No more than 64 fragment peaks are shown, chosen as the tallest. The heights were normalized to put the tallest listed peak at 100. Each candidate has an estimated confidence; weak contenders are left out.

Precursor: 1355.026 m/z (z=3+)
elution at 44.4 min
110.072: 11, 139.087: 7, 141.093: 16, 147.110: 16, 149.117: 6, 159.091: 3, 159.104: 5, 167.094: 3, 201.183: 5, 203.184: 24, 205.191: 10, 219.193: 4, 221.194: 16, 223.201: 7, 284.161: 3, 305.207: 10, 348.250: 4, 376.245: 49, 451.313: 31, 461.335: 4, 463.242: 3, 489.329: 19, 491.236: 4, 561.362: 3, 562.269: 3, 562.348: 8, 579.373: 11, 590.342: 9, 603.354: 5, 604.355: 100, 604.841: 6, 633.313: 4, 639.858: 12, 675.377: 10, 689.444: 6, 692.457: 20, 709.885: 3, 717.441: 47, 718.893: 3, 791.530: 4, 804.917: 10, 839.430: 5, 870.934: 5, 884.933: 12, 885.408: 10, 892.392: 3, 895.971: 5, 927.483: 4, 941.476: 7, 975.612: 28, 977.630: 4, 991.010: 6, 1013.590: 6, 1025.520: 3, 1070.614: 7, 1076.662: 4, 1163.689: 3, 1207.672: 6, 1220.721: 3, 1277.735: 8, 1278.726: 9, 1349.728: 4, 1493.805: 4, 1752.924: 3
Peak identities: [(451.313, "y1 +K[iTRAQ8plex]"), (579.373, "y2 +Q"), (692.457, "y3 +L"), (791.530, "y4 +V"), (975.612, "y6 +PS"), (1076.662, "y7 +T"), (1163.689, "y8 +S"), (1220.721, "y9 +G"), (1277.735, "y10 +G"), (1752.924, "y15"), (376.245, "b1 +[iTRAQ8plex]-A"), (489.329, "b2 +I"), (604.355, "b3 +D"), (717.441, "b4 +I"), (1013.590, "b7 +PAQ"), (1070.614, "b8 +G"), (1207.672, "b9 +H"), (1278.726, "b10 +A"), (639.858, "b10^2+"), (1349.728, "b11 +A"), (675.377, "b11^2+"), (718.893, "b12^2+ +S"), (1493.805, "b13 +G"), (804.917, "b14^2+ +D"), (884.933, "b15^2+ +C[Carbamidomethyl]"), (941.476, "b16^2+ +I"), (991.010, "b17^2+ +V"), (561.362, "y2-18"), (562.348, "y2-17"), (709.885, "b12-18^2+"), (1025.520, "b18-18^2+"), (348.250, "a1"), (461.335, "a2"), (689.444, "a4"), (284.161, "int. PSV"), (491.236, "int. PAQGH"), (562.269, "int. PAQGHA"), (110.072, "imm. H"), (159.091, "imm. W")]
Assignment: [iTRAQ8plex]-AIDIPAQGHAASGDC[Carbamidomethyl]IVSGWGTTSEGGSTPSVLQK[iTRAQ8plex]
ID confidence: almost certain
Modified residues: an iTRAQ 8-plex tag on the N-terminus, carbamidomethylation on C15 and an iTRAQ 8-plex tag on K35 | Molecular formula: C160[13C]14H280N48[15N]2O59S | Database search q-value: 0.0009 | Residues whose order the peaks leave open: P5-Q7, S18-W20, G21-E25, P30-S31

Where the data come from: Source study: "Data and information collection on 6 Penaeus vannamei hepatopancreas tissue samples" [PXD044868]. The sample under study is from Penaeus vannamei. The sample: material: hepatopancreas; treatment: white spot syndrome virus infection; time: 12 h post infection. Enzyme: trypsin. Instrument of acquisition: Q Exactive HF.